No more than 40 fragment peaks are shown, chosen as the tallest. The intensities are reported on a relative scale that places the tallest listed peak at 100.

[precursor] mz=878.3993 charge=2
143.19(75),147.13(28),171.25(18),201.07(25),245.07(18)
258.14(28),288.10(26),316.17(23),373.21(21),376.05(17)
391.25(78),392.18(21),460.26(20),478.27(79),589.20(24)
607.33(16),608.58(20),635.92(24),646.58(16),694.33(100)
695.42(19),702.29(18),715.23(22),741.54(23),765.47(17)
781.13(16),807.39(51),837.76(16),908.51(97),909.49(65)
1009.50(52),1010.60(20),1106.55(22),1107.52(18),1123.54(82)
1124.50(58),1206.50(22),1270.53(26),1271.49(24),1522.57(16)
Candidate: GISC[Nethylmaleimide]M[Oxidation]NTTLSESPFK
Conf.: firm
Modified residues: N-ethylmaleimide on C4 and oxidation on M5 | Explained intensity: 78% | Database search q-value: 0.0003 | Protein's organism: Homo sapiens
Fragment ions:
143.19,a2
147.13,y1
171.25,b2
258.14,b3
373.21,y3-H2O
391.25,y3
392.18,y3 isotope
460.26,y4-H2O
478.27,y4
589.20,y5-H2O
607.33,y5
635.92,y11 2+
694.33,y6
695.42,y6 isotope
807.39,y7
908.51,y8
909.49,y8 isotope
1009.50,y9
1010.60,y9 isotope
1106.55,y10-NH3
1107.52,y10-NH3 isotope
1123.54,y10
1124.50,y10 isotope
1270.53,y11
1271.49,y11 isotope

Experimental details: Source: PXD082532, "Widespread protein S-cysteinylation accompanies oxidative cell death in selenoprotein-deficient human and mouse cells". Species in the dataset: Homo sapiens and Mus musculus. Conditions of this sample: extract: in-gel tryptic digest. Digestion enzyme: trypsin. Instrument used: Orbitrap Fusion Lumos. Fragmentation used: HCD. Expect fragment mass errors of up to 0.5 m/z.